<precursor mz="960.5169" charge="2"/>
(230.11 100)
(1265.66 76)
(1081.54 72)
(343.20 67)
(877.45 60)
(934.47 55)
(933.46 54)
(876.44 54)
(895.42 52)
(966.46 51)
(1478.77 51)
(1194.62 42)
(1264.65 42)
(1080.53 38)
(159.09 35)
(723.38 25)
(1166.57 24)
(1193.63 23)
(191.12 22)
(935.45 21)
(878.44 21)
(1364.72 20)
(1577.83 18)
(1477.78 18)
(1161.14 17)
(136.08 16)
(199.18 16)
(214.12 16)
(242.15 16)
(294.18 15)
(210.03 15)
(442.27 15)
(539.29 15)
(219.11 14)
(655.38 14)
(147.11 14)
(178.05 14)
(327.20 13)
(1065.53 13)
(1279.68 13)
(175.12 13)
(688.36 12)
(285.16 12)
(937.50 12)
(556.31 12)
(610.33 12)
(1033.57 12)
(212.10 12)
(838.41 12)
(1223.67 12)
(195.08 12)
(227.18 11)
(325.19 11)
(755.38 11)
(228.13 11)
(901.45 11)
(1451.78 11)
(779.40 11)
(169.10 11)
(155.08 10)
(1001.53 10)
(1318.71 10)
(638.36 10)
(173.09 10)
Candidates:
  TQLVNVAIFGPPWMAFK as its M+1 isotope (confidence 90%)
Modified residues: none | Intensity explained: 57% | Bonds covered: 12 of 16 | From protein: Cell surface glycoprotein MUC18 (MCAM, P43121) | Residues: 420-436 | Precursor neutral mass: 1919.019 Da (M+1 peak) | Residues whose order the peaks leave open: T1-Q2, P12-A15
Labelled peaks:
mz,ion
147.11,y1
294.18,y2
779.40,y6
876.44,y7
933.46,y8
1080.53,y9
1193.63,y10
1264.65,y11
1477.78,y13
230.11,b2
343.20,b3
442.27,b4
556.31,b5
655.38,b6
212.10,b2-18
325.19,b3-18
539.29,b5-17
285.16,int NVA
327.20,int LVN
159.09,W immonium
877.45,y7 isotope
934.47,y8 isotope
1081.54,y9 isotope
1265.66,y11 isotope
1478.77,y13 isotope

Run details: The sample was taken from Homo sapiens. Recorded for this sample: material: lung tissue; clinical group: adjacent non-malignant lung tissue; method: nanoLC-MS/MS, Q Exactive Plus, data-dependent, label-free. Proteins were subjected to digestion with trypsin. Fragmentation = HCD.